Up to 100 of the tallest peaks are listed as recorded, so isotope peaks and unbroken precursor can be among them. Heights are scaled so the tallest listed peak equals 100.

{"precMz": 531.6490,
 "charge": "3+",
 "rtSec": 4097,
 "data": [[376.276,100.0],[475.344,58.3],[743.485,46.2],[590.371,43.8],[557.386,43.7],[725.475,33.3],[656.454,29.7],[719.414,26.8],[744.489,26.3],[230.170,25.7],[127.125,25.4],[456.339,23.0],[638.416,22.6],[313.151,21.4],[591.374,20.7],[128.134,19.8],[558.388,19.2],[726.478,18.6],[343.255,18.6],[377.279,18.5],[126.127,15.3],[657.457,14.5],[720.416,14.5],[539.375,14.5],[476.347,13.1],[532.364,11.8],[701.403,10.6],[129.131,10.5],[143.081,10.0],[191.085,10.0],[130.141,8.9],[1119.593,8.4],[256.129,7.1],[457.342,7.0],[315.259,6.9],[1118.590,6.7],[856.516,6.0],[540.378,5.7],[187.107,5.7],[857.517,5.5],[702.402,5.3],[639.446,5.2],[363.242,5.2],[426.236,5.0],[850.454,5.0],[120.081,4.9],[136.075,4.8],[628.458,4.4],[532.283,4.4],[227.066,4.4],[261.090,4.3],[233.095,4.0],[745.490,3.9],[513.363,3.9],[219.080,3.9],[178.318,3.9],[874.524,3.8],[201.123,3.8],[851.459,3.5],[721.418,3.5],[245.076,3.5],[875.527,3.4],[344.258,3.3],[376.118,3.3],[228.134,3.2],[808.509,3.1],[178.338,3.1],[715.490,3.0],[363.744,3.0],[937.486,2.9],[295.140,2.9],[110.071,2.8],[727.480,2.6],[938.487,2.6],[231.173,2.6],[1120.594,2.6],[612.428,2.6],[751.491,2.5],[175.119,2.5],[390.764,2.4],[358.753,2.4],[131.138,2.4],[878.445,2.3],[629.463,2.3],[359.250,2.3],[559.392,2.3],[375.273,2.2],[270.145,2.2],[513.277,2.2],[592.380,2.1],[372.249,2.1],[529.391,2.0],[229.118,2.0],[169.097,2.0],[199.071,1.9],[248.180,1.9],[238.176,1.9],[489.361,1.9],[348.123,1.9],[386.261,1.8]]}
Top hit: [+229.1629]-IITVSMEDVK[+229.1629], probability 99%
Mods: a TMT 6/10/11-plex tag on the N-terminus and a TMT 6/10/11-plex tag on K10
Precursor error: -0.6 ppm
Explained intensity: 84%
Backbone bonds with an ion: 9 of 9
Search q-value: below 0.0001
Protein: RNA cytosine C(5)-methyltransferase NSUN2 (NSUN2, Q08J23)
Location: 619-628
Protein's organism: Homo sapiens
Peak assignments: 376.276 y1; 475.344 y2; 743.485 b5; 590.371 y3; 557.386 b3; 725.475 b5-H2O; 656.454 b4; 719.414 y4; 744.489 b5 13C; 230.170 cleaved tag; 127.125 reporter; 456.339 b2; 591.374 y3 13C; 128.134 reporter; 558.388 b3 13C; 726.478 b5-H2O 13C; 343.255 b1; 377.279 y1 13C; 126.127 reporter; 657.457 b4 13C; 720.416 y4 13C; 539.375 b3-H2O; 476.347 y2 13C; 701.403 y4-H2O; 129.131 reporter; 191.085 int SM-CO; 130.141 reporter; 1119.593 y8-H2O; 457.342 b2 13C; 315.259 a1; 1118.590 b8; 856.516 b6-H2O; 540.378 b3-H2O 13C; 187.107 int VS; 857.517 b6-H2O 13C; 702.402 y4-H2O 13C; 850.454 y5; 628.458 a4; 227.066 int ED-H2O; 261.090 int ME; 233.095 int ME-CO; 745.490 b5 13C2; 219.080 int SM; 874.524 b6; 201.123 int TV; 851.459 y5 13C; 721.418 y4 13C2; 245.076 int ED; 875.527 b6 13C; 344.258 b1 13C; 376.118 int MED; 715.490 a5; 937.486 y6; 727.480 b5-H2O 13C2; 938.487 y6 13C; 231.173 cleaved tag 13C; 1120.594 y8-H2O 13C; 131.138 reporter; 629.463 a4 13C; 359.250 y1-NH3; 559.392 b3 13C2; 592.380 y3 13C2; 529.391 a3; 169.097 int VS-H2O; 238.176 y2 2+; 348.123 int SME

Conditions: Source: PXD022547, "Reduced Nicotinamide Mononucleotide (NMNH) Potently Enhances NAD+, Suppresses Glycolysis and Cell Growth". Sample source (organism): Homo sapiens. The sample: material: cultured cells. Enzyme: trypsin. Recorded with HCD fragmentation (instrument: Orbitrap Fusion Lumos).